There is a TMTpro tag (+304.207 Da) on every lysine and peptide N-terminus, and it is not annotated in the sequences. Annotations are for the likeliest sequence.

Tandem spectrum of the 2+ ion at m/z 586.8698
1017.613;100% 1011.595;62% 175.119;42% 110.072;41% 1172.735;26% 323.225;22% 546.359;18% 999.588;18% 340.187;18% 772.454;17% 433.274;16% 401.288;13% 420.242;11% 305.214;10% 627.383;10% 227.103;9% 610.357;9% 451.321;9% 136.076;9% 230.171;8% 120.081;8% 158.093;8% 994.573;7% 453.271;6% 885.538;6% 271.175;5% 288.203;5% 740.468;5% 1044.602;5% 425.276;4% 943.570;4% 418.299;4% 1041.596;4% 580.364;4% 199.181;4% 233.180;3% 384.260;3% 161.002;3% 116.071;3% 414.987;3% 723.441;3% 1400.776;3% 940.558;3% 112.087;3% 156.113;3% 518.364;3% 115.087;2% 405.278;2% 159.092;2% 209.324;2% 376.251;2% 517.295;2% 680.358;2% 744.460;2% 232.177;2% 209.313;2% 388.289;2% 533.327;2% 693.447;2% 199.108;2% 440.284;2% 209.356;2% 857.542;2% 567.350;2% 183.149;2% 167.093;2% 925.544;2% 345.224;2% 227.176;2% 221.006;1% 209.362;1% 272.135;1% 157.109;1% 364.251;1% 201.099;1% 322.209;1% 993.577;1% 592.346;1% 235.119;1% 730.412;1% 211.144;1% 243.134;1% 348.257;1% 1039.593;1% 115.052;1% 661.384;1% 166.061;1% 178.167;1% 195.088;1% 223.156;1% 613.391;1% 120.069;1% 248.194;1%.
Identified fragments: 175.119 y1; 288.203 y2; 401.288 y3; 627.383 y5; 740.468 y6; 433.274 b1; 546.359 b2; 772.454 b4; 885.538 b5; 157.109 y1-18; 158.093 y1-17; 271.175 y2-17; 384.260 y3-17; 610.357 y5-17; 723.441 y6-17; 405.278 a1; 518.364 a2; 744.460 a4; 857.542 a5; 1172.735 p; 340.187 LPE internal; 453.271 LPEL internal; 112.087 imm(R-17); 305.214 whole tag
Likeliest peptide: QLPELIR [tentative]; alternatively QLPEILR [tentative]

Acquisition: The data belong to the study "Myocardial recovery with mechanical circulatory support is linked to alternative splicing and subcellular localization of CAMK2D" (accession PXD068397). The biological source of the sample is Homo sapiens. Protein digestion was performed with trypsin. Acquisition was done on Q Exactive HF-X. Fragment m/z values are singly charged equivalents where a charge could be assigned, and as recorded otherwise.